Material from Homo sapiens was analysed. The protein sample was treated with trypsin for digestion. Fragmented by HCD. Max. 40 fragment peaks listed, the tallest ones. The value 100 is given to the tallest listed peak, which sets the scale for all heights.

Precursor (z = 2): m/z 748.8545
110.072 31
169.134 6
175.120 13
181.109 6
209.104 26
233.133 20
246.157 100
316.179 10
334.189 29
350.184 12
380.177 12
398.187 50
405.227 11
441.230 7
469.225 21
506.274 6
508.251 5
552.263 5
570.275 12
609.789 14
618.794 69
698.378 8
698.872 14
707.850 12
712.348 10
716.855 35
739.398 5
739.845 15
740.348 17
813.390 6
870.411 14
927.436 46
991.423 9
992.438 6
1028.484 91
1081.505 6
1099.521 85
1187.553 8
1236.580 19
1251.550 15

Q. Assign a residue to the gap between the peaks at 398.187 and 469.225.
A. gap=71.038; residue=alanine (A); residue mass=71.037

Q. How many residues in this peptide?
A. Length: 14 residues.

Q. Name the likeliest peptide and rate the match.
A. M[Oxidation]LHATGGTGFFDAR [0.99]

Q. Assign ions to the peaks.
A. 175.120: y1; 246.157: y2; 508.251: y4; 712.348: y6; 813.390: y7; 870.411: y8; 927.436: y9; 1028.484: y10; 1099.521: y11; 1236.580: y12; 618.794: y12^2+; 398.187: b3; 469.225: b4; 570.275: b5; 1251.550: b12; 1081.505: y11-H2O; 609.789: y12-H2O^2+; 334.189: b3-CH4SO; 380.177: b3-H2O; 405.227: b4-CH4SO; 506.274: b5-CH4SO; 552.263: b5-H2O; 1187.553: b12-CH4SO; 233.133: a2; 441.230: a4; 716.855: prec-CH4SO^2+; 739.845: prec-H2O^2+; 181.109: internal HA-CO; 209.104: internal HA; 110.072: immonium H; 740.348: prec-H2O^2+ M+1

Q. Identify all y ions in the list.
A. y1, y2, y4, y6, y7, y8, y9, y10, y11 and y12.

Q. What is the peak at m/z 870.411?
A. Peak at m/z 870.411, assigned y8: the last 8 residues (GTGFFDAR), charge 1+.

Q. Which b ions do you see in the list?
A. b3, b4, b5 and b12.